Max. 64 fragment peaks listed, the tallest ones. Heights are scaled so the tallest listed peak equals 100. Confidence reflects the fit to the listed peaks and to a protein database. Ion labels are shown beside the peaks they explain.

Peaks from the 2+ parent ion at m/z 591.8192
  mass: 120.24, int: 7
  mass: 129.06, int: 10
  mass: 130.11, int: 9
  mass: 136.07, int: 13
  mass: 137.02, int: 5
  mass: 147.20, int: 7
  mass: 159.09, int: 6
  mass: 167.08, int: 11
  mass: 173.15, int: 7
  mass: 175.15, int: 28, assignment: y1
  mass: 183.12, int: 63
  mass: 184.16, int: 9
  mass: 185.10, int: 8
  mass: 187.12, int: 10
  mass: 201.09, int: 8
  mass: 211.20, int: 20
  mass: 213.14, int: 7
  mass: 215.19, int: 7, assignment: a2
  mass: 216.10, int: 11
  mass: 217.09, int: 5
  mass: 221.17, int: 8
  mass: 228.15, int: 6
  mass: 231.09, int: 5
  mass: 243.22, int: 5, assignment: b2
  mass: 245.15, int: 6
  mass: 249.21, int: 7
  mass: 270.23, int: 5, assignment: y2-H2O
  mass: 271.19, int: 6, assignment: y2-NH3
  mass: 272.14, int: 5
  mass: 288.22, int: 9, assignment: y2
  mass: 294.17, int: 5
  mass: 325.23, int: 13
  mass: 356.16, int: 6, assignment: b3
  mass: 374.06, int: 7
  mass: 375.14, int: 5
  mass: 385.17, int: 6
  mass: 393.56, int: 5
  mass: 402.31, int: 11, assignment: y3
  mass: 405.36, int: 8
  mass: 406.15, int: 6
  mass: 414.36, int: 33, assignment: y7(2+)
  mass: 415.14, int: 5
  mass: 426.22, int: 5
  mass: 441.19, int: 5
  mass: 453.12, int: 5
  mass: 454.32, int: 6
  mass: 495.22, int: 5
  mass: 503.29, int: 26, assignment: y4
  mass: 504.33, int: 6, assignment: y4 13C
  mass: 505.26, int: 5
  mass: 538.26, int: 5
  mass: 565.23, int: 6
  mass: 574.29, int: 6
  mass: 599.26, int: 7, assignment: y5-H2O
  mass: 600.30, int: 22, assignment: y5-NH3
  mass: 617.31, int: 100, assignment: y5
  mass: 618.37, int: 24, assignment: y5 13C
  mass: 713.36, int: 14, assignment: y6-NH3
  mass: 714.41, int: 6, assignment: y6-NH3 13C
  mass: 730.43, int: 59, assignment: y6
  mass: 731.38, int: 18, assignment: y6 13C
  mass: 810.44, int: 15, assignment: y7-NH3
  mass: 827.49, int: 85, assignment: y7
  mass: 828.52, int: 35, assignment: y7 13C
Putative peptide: (-nh3)-QMLPLNTNIR (confidence 99%)
Elemental formula: C51H87N15O15S
Error: +1.0 ppm
Backbone bonds with an ion: 8 of 9
Source protein: Exportin-1 (Xpo1, Q6P5F9)
Residues: 296-305

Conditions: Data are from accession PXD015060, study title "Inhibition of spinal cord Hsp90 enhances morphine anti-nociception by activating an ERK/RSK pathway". The analysed material came from Mus musculus. Experimental condition: material: spinal cord lysate; extract: SDS-PAGE gel slice, in-gel trypsin digest. Instrument: Orbitrap Fusion Lumos. Expect fragment mass errors of up to 0.5 m/z.